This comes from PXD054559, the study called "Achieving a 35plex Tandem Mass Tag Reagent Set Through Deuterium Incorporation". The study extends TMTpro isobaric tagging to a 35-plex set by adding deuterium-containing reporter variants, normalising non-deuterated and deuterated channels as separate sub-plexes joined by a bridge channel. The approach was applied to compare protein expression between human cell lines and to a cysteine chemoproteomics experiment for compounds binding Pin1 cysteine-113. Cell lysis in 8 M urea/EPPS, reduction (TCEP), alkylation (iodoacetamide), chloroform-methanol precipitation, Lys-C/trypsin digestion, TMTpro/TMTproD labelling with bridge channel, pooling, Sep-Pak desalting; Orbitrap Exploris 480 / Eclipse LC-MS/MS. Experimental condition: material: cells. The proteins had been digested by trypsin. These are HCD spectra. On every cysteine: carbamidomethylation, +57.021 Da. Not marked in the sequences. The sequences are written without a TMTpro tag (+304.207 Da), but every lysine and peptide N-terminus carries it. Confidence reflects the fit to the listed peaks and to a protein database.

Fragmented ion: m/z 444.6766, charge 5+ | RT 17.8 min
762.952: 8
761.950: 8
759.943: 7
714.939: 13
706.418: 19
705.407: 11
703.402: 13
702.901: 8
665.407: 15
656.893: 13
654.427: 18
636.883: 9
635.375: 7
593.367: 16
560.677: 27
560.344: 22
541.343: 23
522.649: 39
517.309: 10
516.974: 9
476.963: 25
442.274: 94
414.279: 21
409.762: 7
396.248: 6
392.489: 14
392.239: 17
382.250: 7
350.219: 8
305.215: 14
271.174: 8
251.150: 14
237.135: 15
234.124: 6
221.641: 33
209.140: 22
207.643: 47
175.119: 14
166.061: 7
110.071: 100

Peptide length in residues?
Its length is 13 residues.

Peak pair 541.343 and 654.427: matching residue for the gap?
Difference 113.084, in line with leucine or isoleucine (L/I) (residue mass 113.084).

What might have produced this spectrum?
HVLHVQLNRPNKR, near certain, 99%

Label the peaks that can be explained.
110.071	imm. H
175.119	y1
209.140	int. HV-CO
221.641	b1++
237.135	int. HV
251.150	int. LH
271.174	b2++
305.215	whole tag
350.219	int. VLH
396.248	b4++
409.762	y4++
414.279	a1
442.274	b1
476.963	y9+++
522.649	y10+++
541.343	b2
560.344	y11+++
560.677	y11+++ M+1
593.367	y12+++
654.427	b3
656.893	y8-NH3++
665.407	y8++
714.939	y9++

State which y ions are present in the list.
y1, y4, y8, y9, y10, y11 and y12.

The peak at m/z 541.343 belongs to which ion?
The ion observed at m/z 541.343 is b2. It represents the first 2 residues (HV), charge 1+.

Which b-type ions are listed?
b1, b2, b3 and b4.

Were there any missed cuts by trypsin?
Cleavage did not occur after K12; the total is 1.